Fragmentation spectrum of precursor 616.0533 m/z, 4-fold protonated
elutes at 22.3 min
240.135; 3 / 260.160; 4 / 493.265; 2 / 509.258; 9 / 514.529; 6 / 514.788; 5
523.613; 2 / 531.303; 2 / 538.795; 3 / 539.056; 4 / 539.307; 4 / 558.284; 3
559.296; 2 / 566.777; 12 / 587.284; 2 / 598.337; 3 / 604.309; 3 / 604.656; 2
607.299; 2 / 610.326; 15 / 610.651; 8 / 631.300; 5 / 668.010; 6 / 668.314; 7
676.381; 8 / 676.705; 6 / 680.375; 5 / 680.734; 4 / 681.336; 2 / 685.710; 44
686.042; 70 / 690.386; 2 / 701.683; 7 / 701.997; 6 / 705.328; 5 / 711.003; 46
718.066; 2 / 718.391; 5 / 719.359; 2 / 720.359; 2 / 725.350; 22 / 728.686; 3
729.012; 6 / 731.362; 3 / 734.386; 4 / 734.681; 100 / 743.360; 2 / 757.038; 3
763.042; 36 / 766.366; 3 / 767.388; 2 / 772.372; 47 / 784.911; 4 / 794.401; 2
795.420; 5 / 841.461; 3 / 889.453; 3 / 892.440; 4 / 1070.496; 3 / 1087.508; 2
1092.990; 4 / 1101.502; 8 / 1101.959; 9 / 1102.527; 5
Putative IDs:
* KSREGSRTDDEVVQREEEAIQ [0.90]
PTMs: none; Monoisotopic mass: 2460.1841 Da; Precursor mass error: +0.0 ppm; Bonds covered: 7 of 20; Source protein: Endoplasmin (HSP90B1, P14625); Precursor neutral mass: 2460.184 Da; Order not fixed by the main ion series: K1-D9, V12-Q14, R15-E18
Assigned peaks: 260.160 y2; 509.258 b9^2+; 566.777 b10^2+; 631.300 b11^2+; 711.003 b18^3+; 734.681 b19^3+; 772.372 b20^3+; 794.401 b14^2+; 1092.990 b19-NH3^2+; 1101.502 b19^2+

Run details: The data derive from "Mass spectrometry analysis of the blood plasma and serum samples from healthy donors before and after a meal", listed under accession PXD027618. The material is from Homo sapiens. Healthy donors gave serum before a meal and 3, 5, 7 and 9 h after a meal to follow how microbiota-derived (non-human) peptides in the bloodstream change over time after food intake. Serum peptidomes were searched against a combined human and human-microbiota protein database. Experimental condition: material: blood serum; clinical group: healthy; extract: endogenous peptides (below 10 kDa ultrafiltrate, C18 desalted). Data were acquired on peptides that had not been treated with a protease. The instrument was Q Exactive HF.